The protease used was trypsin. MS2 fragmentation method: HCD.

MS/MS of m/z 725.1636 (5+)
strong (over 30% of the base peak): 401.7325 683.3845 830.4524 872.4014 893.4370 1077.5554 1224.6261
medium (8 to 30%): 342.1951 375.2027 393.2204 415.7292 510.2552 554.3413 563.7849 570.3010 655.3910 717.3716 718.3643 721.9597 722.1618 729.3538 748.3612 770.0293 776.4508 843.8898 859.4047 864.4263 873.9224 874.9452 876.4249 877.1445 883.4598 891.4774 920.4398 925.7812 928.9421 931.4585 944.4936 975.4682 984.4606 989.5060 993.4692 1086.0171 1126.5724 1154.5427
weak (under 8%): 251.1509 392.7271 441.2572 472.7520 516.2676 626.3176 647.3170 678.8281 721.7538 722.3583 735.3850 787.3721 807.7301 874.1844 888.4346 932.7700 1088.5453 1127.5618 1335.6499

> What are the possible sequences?
#1 LGRVQEFNSGLLHWQLGGGDTTEHIQTHFESK [99%]

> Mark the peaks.
  251.1509 internal-LH
  342.1951 b6++
  415.7292 b7++
  441.2572 internal-GRVQ
  472.7520 b8++
  510.2552 y4
  516.2676 b9++
  554.3413 b5
  563.7849 y9++
  647.3170 y5
  655.3910 a6
  678.8281 y11++
  683.3845 b6
  721.7538 prec-NH3^5
  721.9597 prec-NH3^5 M+1
  722.1618 prec-NH3^5 M+2
  722.3583 prec-NH3^5 M+3
  729.3538 y12++
  748.3612 y6
  770.0293 y20+++
  807.7301 y21+++
  830.4524 b7
  843.8898 y15++
  864.4263 y23+++
  872.4014 y16++
  874.9452 b15-NH3++
  876.4249 y7
  883.4598 b15++
  893.4370 y24+++
  928.9421 y17++
  931.4585 y25+++
  944.4936 b8
  984.4606 y18-NH3++
  989.5060 y8
  1086.0171 y19++
  1088.5453 b10
  1126.5724 y9
  1154.5427 y20++